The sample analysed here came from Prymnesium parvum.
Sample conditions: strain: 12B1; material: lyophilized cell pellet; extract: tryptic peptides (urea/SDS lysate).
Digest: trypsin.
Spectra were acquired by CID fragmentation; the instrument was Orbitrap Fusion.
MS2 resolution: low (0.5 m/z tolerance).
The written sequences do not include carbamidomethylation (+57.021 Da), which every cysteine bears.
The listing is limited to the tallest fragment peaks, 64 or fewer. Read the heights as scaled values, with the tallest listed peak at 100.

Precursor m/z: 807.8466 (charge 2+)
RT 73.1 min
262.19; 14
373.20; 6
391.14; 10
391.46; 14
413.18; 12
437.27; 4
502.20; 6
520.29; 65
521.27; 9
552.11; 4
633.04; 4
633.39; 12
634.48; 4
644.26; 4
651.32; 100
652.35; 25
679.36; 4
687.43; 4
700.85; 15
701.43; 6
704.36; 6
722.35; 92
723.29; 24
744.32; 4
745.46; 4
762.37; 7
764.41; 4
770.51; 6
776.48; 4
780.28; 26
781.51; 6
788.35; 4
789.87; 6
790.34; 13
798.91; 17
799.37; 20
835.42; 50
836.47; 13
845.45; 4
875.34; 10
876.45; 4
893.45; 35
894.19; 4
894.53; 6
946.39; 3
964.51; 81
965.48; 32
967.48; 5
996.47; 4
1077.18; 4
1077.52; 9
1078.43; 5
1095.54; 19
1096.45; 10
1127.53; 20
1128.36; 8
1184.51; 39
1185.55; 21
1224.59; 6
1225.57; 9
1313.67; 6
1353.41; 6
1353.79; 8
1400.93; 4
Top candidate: VDSEGYELAMEESR
Probability correct: 99%
Modified residues: none
Chemical formula: C66H103N17O28S
Calculated mass: 1613.6879 Da
Precursor error: -5.7 ppm
Intensity explained: 79%
Bonds covered: 10 of 13
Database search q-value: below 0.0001
From protein: Alanine--tRNA ligase (AB1Y20_018732, A0AB34JSZ8)
Protein positions: 550-563
What each peak is:
| m/z | ion |
|---|---|
| 262.19 | y_2 |
| 373.20 | y_3-H2O |
| 391.14 | y_3 |
| 413.18 | b_4-H2O |
| 502.20 | y_4-H2O |
| 520.29 | y_4 |
| 521.27 | y_4+i |
| 633.39 | b_6-H2O or y_5-H2O |
| 651.32 | y_5 or b_6 |
| 700.85 | y_12^2 |
| 704.36 | y_6-H2O |
| 722.35 | y_6 |
| 723.29 | y_6+i |
| 762.37 | b_7-H2O |
| 780.28 | b_7 |
| 798.91 | precursor-H2O^2 |
| 835.42 | y_7 |
| 836.47 | y_7+i |
| 875.34 | b_8-H2O |
| 893.45 | b_8 |
| 964.51 | y_8 |
| 965.48 | y_8+i |
| 1077.52 | b_10-H2O |
| 1078.43 | b_10-H2O+i |
| 1095.54 | b_10 |
| 1096.45 | b_10+i |
| 1127.53 | y_9 |
| 1128.36 | y_9+i |
| 1184.51 | y_10 |
| 1185.55 | y_10+i |
| 1224.59 | b_11 |
| 1313.67 | y_11 |